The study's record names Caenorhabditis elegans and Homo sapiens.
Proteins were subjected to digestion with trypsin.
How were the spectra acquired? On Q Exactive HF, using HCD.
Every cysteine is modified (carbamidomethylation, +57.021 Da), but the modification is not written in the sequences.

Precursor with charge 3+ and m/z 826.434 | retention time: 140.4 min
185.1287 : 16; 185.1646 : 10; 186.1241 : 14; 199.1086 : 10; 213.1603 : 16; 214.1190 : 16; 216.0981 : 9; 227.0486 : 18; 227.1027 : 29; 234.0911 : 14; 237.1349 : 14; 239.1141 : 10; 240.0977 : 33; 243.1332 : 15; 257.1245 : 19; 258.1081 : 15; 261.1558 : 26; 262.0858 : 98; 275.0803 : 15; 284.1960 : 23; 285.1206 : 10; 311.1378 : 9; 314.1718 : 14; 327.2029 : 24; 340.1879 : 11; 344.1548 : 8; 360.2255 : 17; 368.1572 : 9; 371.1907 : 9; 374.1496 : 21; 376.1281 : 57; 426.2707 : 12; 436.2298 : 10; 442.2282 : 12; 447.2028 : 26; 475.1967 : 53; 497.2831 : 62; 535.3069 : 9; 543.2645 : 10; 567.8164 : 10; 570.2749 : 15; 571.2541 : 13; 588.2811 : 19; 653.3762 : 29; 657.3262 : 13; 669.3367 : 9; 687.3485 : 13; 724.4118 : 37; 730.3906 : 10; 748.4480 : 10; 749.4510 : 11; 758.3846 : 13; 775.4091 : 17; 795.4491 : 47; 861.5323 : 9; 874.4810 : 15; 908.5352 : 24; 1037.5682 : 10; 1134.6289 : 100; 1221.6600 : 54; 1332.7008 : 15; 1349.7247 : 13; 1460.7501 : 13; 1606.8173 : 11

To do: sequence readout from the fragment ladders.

Precursor: m/z 826.434; charge: 3+; neutral mass: 2476.280 Da.

y series read C-terminus first; origin at water plus a proton (19.018):
y2 261.1558: +242.1380 = possibly E + L/I, or K + N (order not shown)
y3 360.2255: +99.0697 = V
y4 497.2831: +137.0576 = H
y 653.3762: +156.0931 = possibly R, or G + V (order not shown)
y 724.4118: +71.0356 = A
y 795.4491: +71.0373 = A
y 908.5352: +113.0861 = L/I
y 1037.5682: +129.0330 = E
y 1134.6289: +97.0607 = P
y 1221.6600: +87.0311 = S
y 1349.7247: +128.0647 = Q
y 1606.8173: +257.0926 = possibly C(+57.02) + P, or E + Q (order not shown)
From the last y ion to the intact peptide (MH+): 870.47 = an unresolved gap

Here is the b series, read from the N-terminus and starting from a proton (1.007):
b2 262.0858: +261.0785 = possibly C(+57.02) + T, or M(+15.99) + N (order not shown)
b3 376.1281: +114.0423 = N
b4 475.1967: +99.0686 = V
b5 588.2811: +113.0844 = L/I
b6 687.3485: +99.0674 = V
b7 758.3846: +71.0361 = A

The complement of y 1606.8173 lies 113.09 from b 758.3846: L/I

The steps fix (261.0785 Da)NVLVAL(257.0926 Da)QSPELAA(156.0931 Da)HV(242.1380 Da), where a mass stands for residues that they leave open. L = Leu or Ile.

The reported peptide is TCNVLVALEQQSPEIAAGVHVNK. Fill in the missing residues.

261.0785 Da is TC[+57.0215], whose residues add up to 261.078.
257.0926 Da is EQ, whose residues add up to 257.101.
156.0931 Da is GV, whose residues add up to 156.090.
242.1380 Da is NK, whose residues add up to 242.138.
Its calculated mass is 2476.274 Da, and the precursor gives 2476.280.

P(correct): 99%
What each peak is: 185.1287 -> int(AL), 185.1646 -> int(VL-CO), 186.1241 -> int(NV-CO), 199.1086 -> int(PE-CO), 213.1603 -> int(VL), 214.1190 -> int(NV), 216.0981 -> int(QS), 227.1027 -> int(PE), 234.0911 -> a2, 237.1349 -> int(VH), 240.0977 -> int(EQ-H2O), 243.1332 -> int(LE), 257.1245 -> int(QQ), 258.1081 -> int(EQ), 261.1558 -> y2, 262.0858 -> b2, 275.0803 -> int(CN), 284.1960 -> int(LVA), 314.1718 -> int(ALE), 327.2029 -> int(NVL), 340.1879 -> int(PEI), 344.1548 -> int(QQS), 360.2255 -> y3, 371.1907 -> int(LEQ), 374.1496 -> int(CNV), 376.1281 -> b3, 426.2707 -> int(NVLV), 442.2282 -> int(ALEQ), 447.2028 -> a4, 475.1967 -> b4, 497.2831 -> y4, 567.8164 -> y11++, 570.2749 -> b5-H2O, 571.2541 -> b5-NH3, 588.2811 -> b5, 653.3762 -> y6, 669.3367 -> b6-H2O, 687.3485 -> b6, 724.4118 -> y7, 730.3906 -> y14-H2O++, 758.3846 -> b7, 795.4491 -> y8, 908.5352 -> y9, 1037.5682 -> y10, 1134.6289 -> y11, 1221.6600 -> y12, 1332.7008 -> y13-NH3, 1349.7247 -> y13, 1460.7501 -> y14-NH3, 1606.8173 -> y15